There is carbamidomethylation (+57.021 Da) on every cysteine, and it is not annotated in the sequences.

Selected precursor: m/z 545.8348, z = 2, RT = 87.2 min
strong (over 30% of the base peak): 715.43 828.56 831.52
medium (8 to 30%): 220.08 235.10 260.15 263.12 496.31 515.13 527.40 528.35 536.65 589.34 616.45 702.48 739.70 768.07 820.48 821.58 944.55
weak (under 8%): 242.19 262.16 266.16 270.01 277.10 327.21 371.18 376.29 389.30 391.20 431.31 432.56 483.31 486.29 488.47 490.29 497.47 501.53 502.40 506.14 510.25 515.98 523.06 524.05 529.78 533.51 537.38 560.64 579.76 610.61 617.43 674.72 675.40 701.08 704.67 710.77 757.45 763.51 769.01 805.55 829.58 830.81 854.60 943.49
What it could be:
* (+26.02)-VHINVIEIK (probable)
Mods: an acetaldehyde adduct on the N-terminus
Calculated mass: 1089.6546 Da
Share of listed intensity explained: 50%
Cleavages seen: 8 of 8
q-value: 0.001
Source protein: Small ribosomal subunit protein uS3 (rpsC, A6QJ86)
Protein's organism: Staphylococcus aureus
Neutral mass: 1089.655 Da
Ions assigned: 235.10 is a2, 242.19 is y2-H2O, 260.15 is y2, 263.12 is b2, 371.18 is y3-H2O, 376.29 is b3, 389.30 is y3, 483.31 is y8(2+), 490.29 is b4, 502.40 is y4, 536.65 is prec-H2O(2+), 589.34 is b5, 702.48 is b6, 715.43 is y6, 828.56 is y7, 829.58 is y7 isotope, 831.52 is b7, 944.55 is b8

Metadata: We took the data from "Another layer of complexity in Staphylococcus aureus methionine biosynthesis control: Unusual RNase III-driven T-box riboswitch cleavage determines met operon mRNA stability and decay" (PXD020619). Origin (species): Staphylococcus aureus subsp. aureus str. Newman. The digesting enzyme was trypsin. The peptide ions were fragmented by CID. Expect fragment mass errors of up to 0.5 m/z.